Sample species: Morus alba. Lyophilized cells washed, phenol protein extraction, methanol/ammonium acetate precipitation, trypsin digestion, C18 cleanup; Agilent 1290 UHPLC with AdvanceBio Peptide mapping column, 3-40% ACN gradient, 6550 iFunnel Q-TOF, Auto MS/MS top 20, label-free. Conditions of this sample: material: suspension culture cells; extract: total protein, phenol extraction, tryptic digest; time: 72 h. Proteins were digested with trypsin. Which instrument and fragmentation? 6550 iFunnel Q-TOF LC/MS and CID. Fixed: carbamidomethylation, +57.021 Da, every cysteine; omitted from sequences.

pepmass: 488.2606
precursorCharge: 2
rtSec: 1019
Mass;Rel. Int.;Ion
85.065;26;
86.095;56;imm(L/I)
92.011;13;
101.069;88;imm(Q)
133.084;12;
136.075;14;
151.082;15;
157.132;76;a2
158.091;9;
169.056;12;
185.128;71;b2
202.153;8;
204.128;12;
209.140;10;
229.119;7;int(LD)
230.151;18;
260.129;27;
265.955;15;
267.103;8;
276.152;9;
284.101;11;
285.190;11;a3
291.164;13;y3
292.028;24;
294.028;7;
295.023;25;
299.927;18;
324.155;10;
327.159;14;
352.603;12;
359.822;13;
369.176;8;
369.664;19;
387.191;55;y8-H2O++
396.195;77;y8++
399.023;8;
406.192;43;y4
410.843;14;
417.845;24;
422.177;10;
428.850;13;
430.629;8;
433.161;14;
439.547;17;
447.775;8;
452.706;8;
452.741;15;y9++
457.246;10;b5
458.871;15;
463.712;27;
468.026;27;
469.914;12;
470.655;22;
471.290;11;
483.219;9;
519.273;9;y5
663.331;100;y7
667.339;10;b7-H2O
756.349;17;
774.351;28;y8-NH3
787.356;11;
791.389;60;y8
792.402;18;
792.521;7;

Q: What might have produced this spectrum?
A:
1) ALQGSLDSGK [99%]

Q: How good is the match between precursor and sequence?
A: Taking 488.2589 as the calculated m/z, the error equals +3.5 ppm.

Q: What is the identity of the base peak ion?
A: Assignment for m/z 663.331: y7, i.e. the last 7 residues (GSLDSGK), charge 1+.